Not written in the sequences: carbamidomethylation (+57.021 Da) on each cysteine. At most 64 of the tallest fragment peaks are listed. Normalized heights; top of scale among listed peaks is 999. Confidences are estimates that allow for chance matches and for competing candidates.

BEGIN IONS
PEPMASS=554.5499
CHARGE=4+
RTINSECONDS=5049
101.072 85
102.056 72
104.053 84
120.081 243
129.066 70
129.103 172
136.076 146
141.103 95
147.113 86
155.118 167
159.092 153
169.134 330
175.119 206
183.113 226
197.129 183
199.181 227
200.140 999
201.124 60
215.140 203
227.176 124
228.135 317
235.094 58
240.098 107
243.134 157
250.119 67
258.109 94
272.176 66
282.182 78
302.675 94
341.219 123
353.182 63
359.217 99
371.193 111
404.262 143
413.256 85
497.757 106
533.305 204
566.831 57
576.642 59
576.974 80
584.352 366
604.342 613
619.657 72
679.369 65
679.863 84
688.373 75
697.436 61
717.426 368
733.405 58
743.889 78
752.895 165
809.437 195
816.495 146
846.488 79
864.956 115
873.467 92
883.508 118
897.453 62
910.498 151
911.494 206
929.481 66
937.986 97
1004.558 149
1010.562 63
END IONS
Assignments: {"175.119": "y1 +R", "404.262": "y3 +TK", "533.305": "y4 +E", "604.342": "y5 +A", "302.675": "y5 2+", "717.426": "y6 +I", "359.217": "y6 2+", "816.495": "y7 +V", "1004.558": "y9 +GM", "566.831": "y10 2+ +K", "688.373": "y12 2+ +QD", "752.895": "y13 2+ +E", "809.437": "y14 2+ +L", "873.467": "y15 2+ +Q", "937.986": "y16 2+ +E", "228.135": "b2 +NL", "341.219": "b3 +I", "679.369": "y12-H2O 2+", "679.863": "y12-NH3 2+", "743.889": "y13-H2O 2+", "864.956": "y15-NH3 2+", "929.481": "y16-NH3 2+", "897.453": "b16-H2O 2+", "200.140": "a2", "199.181": "internal-LI-CO", "215.140": "internal-IE-CO", "227.176": "internal-LI", "240.098": "internal-EQ-H2O", "243.134": "internal-IE", "258.109": "internal-EQ", "353.182": "internal-IEQ-H2O", "371.193": "internal-IEQ", "101.072": "imm Q", "102.056": "imm E", "104.053": "imm M"}
Best candidate: NLIEQLEQDKGMVIAETKR
Confidence: very strong
Also possible: none close
Mods: none; Chemical formula: C94H163N27O32S; Calculated mass: 2214.1678 Da; Precursor error: +1.2 ppm; Taxon: Homo sapiens; Precursor neutral mass: 2214.170 Da; Stretches of unproven order: N1-L2, Q8-D9, G11-M12, T17-K18

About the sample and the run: The sample derives from Homo sapiens. Recorded for this sample: material: bladder tissue; method: LC-MS/MS, Q Exactive HF. The digesting enzyme was trypsin. Fragmentation by HCD.